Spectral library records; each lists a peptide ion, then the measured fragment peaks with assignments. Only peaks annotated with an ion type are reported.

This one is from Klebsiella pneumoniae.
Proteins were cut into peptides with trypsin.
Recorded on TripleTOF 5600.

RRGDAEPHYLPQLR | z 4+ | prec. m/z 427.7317
136.076|71 (Imm-Y)
175.119|8 (y1)
207.124|7 (internal PH-CO)
226.119|12 (internal PQ)
235.118|11 (internal PH)
243.132|27 (b4²⁺)
307.155|7 (b8³⁺)
343.171|45 (b6²⁺)
391.697|57 (b7²⁺)
460.228|100 (b8²⁺)
496.283|8 (y4-NH3)
513.313|94 (y4)
626.396|11 (y5)
685.344|8 (b6)
789.464|8 (y6)
Match confidence: confident, 99%

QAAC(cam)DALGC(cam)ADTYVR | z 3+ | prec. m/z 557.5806
133.043|28 (Imm-C(cam))
136.076|60 (Imm-Y)
158.093|10 (y1-NH3)
175.119|100 (y1)
200.103|8 (b2)
257.161|10 (y2-NH3)
274.187|27 (y2)
347.103|36 (internal AC(cam)D)
418.141|8 (internal AAC(cam)D)
437.251|14 (y3)
528.188|21 (b5-H2O)
529.173|29 (b5-NH3)
538.300|95 (y4)
599.222|24 (b6-H2O)
617.234|38 (b6)
653.326|70 (y5)
724.362|59 (y6)
884.389|26 (y7)
941.406|73 (y8)
Match confidence: confident, 99%